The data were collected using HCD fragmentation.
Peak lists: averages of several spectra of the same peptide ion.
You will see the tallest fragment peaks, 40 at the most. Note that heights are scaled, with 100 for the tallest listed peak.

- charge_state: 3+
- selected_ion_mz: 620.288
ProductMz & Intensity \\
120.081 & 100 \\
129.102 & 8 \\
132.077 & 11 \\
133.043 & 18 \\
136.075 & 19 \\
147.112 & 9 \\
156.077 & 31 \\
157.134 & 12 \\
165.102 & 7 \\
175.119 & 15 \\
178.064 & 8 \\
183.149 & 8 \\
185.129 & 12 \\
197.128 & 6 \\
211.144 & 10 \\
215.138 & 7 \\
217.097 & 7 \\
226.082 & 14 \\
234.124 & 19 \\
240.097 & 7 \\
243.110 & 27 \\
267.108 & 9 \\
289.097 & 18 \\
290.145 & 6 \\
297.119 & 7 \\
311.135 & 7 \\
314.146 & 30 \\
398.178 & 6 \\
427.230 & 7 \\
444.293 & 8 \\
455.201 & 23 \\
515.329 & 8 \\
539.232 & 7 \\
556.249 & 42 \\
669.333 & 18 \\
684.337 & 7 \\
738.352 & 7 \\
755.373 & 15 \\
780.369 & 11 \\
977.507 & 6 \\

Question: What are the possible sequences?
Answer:
1. NQALEQAFC[+57.0215]QLTGNQH (0.99)

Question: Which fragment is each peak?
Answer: 120.081 -> imm F, 133.043 -> imm C(cam), 156.077 -> y1, 157.134 -> internal AL-CO, 185.129 -> internal AL, 197.128 -> internal LT-H2O, 215.138 -> internal LT, 226.082 -> b2-NH3, 243.110 -> b2, 267.108 -> y2-NH3, 289.097 -> internal C[+57.0215]Q, 297.119 -> b3-NH3, 314.146 -> b3, 398.178 -> y3, 427.230 -> b4, 455.201 -> y4, 556.249 -> y5, 669.333 -> y6, 684.337 -> b6, 738.352 -> b7-NH3, 755.373 -> b7, 780.369 -> y7-NH3

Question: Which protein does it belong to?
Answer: UDP-4-amino-4-deoxy-L-arabinose--oxoglutarate aminotransferase (arnB, P77690), residues 41 to 56.

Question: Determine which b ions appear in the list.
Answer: b2, b3, b4, b6 and b7.